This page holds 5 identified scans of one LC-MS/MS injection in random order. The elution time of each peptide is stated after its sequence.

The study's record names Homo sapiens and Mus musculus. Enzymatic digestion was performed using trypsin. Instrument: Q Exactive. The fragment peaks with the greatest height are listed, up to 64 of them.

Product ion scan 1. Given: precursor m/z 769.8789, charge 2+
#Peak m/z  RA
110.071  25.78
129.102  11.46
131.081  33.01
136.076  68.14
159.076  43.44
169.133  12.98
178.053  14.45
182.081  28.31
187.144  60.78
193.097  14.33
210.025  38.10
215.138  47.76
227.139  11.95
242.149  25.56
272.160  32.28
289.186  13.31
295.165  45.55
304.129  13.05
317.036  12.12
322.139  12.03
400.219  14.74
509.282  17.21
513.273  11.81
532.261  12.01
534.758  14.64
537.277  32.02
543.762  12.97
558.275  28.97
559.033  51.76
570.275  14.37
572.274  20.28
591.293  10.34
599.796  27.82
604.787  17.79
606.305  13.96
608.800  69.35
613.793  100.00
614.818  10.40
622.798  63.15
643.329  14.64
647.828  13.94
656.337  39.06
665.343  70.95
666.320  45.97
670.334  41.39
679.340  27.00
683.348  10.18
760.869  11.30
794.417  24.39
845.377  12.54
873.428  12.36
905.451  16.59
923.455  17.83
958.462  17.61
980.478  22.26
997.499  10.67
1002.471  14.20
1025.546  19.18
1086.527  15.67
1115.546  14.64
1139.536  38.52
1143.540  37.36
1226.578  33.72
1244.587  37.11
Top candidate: SALQHEKEGYTIY
Probability: 99%
Fragment matches: 110.071: imm. H | 131.081: a2 | 136.076: imm. Y | 159.076: b2 | 182.081: y1 | 187.144: TI-CO internal | 215.138: TI internal | 242.149: LQ internal | 272.160: b3 | 295.165: y2 | 304.129: GYT-H2O internal | 322.139: GYT internal | 400.219: b4 | 509.282: a5 | 537.277: b5 | 570.275: y9++ | 572.274: b10++ | 613.793: b11-H2O++ | 622.798: b11++ | 666.320: b6 | 670.334: b12-H2O++ | 679.340: b12++ | 760.869: precursor-H2O++ | 794.417: b7 | 873.428: y7 | 905.451: b8-H2O | 923.455: b8 | 980.478: b9 | 1002.471: y8 | 1115.546: a10 | 1139.536: y9 | 1143.540: b10 | 1226.578: b11-H2O | 1244.587: b11
tR = 78.1 min

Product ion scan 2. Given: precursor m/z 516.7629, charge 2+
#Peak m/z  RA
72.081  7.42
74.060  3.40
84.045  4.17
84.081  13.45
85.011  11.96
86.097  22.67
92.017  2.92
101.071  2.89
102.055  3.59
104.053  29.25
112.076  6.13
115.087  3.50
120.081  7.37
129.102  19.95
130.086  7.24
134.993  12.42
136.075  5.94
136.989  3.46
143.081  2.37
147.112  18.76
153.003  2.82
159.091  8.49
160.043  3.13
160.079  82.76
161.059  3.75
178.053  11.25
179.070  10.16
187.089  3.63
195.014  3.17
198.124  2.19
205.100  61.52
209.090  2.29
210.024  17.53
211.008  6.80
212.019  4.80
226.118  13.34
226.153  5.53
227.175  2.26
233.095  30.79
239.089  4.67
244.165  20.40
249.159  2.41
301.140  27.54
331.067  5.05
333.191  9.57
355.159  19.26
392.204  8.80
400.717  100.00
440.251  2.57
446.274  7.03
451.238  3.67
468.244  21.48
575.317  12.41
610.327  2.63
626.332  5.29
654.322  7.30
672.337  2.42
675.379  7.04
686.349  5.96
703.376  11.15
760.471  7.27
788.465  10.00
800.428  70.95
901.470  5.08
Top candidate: MTPQELWK
Probability: 99%
Fragment matches: 74.060: imm. T | 84.045: imm. E-H2O | 84.081: imm. K-NH3 | 86.097: imm. L/I | 101.071: imm. Q | 102.055: imm. E | 104.053: imm. M | 129.102: y1-H2O | 130.086: y1-NH3 | 147.112: y1 | 159.091: imm. W | 198.124: PQ-CO internal | 205.100: a2 | 226.118: PQ internal | 233.095: b2 | 333.191: y2 | 355.159: PQE internal | 392.204: y6-NH3++ | 400.717: y6++ | 446.274: y3 | 451.238: y7++ | 468.244: PQEL internal | 575.317: y4 | 654.322: PQELW internal | 686.349: y5-NH3 | 703.376: y5 | 800.428: y6 | 901.470: y7
tR = 96.3 min

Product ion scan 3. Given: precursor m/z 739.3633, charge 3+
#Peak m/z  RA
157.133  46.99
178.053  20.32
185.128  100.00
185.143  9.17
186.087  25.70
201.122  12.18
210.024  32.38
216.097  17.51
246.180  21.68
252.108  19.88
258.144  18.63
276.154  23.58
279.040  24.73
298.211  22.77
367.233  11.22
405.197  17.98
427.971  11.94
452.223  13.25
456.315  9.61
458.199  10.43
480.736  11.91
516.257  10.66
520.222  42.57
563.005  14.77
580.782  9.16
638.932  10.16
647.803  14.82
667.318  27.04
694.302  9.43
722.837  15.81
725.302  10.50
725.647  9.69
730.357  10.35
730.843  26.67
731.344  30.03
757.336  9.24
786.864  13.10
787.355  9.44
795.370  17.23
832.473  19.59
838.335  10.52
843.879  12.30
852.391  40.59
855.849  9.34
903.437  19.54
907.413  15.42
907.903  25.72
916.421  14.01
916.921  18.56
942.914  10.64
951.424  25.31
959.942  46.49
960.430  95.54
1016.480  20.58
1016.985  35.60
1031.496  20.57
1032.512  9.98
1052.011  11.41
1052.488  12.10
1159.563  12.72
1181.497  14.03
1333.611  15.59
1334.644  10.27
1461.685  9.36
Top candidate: LALSQNQQSSGAAGPTGKN(deam)EEK
Probability: 99%
Fragment matches: 157.133: a2 | 185.128: b2 | 201.122: LS internal | 216.097: SQ internal | 258.144: y2-H2O | 276.154: y2 | 298.211: b3 | 367.233: b4-H2O | 405.197: y3 | 452.223: y8++ | 458.199: SQNQ internal | 480.736: y9++ | 516.257: y10++ | 520.222: y4 | 667.318: y14++ | 722.837: y15-NH3++ | 731.344: y15++ | 786.864: y16-NH3++ | 795.370: y16++ | 843.879: y17-NH3++ | 852.391: y17++ | 903.437: y8 | 907.413: y18-H2O++ | 907.903: y18-NH3++ | 916.421: y18++ | 916.921: y18++ M+1 | 951.424: y19-NH3++ | 959.942: y19++ | 1016.480: y20++ | 1016.985: y20++ M+1 | 1031.496: y10 | 1052.011: y21++ | 1159.563: y12 | 1333.611: y14 | 1461.685: y15
tR = 53.0 min

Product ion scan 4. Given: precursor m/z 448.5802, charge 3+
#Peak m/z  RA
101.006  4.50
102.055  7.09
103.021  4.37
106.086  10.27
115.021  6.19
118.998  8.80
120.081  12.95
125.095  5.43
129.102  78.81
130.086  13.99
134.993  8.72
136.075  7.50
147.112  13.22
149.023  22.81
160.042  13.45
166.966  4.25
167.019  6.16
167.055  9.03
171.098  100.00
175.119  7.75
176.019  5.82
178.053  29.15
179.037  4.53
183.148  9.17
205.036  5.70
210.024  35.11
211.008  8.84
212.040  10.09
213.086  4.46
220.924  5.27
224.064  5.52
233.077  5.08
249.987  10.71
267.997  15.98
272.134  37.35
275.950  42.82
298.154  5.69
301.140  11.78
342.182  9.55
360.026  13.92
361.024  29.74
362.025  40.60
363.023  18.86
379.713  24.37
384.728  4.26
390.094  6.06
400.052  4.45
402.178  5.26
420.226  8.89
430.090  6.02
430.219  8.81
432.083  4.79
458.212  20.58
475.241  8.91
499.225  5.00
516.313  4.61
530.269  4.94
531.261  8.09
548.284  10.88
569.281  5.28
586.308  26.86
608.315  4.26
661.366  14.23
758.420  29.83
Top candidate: RDWKPLQC(cam)LK
Probability: 99%
Fragment matches: 129.102: y1-H2O | 130.086: y1-NH3 | 147.112: y1 | 272.134: b2 | 342.182: b5++ | 379.713: y6++ | 402.178: LQC(cam) internal | 420.226: y3 | 430.219: a3 | 458.212: b3 | 530.269: y4-H2O | 531.261: y4-NH3 | 548.284: y4 | 569.281: b4-NH3 | 586.308: b4 | 661.366: y5 | 758.420: y6
tR = 124.0 min

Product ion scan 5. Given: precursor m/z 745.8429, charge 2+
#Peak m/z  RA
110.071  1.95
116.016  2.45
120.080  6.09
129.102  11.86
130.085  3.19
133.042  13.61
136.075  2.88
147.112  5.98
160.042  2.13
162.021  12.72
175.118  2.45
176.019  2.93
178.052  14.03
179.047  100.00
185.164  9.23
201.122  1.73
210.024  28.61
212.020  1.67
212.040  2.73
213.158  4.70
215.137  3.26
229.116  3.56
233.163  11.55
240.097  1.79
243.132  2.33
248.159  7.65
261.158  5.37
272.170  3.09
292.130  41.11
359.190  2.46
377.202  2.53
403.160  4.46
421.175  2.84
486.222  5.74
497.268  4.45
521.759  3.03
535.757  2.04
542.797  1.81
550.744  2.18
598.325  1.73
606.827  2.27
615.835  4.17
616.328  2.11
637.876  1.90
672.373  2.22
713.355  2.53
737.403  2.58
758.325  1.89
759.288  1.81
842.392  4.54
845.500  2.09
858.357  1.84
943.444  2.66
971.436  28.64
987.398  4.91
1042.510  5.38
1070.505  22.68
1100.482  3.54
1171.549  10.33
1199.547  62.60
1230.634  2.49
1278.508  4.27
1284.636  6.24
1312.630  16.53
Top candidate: VLNDRDEEVELC(cam)
Probability: 99%
Fragment matches: 133.042: imm. C(cam) | 179.047: y1 | 185.164: a2 | 201.122: EV-CO internal | 213.158: b2 | 215.137: EL-CO internal | 229.116: EV internal | 243.132: EL internal | 292.130: y2 | 403.160: y3-H2O | 421.175: y3 | 486.222: b8++ | 535.757: b9++ | 598.325: b5 | 713.355: b6 | 842.392: b7 | 943.444: a8 | 971.436: b8 | 1042.510: a9 | 1070.505: b9 | 1171.549: a10 | 1199.547: b10 | 1278.508: y10 | 1284.636: a11 | 1312.630: b11
tR = 82.9 min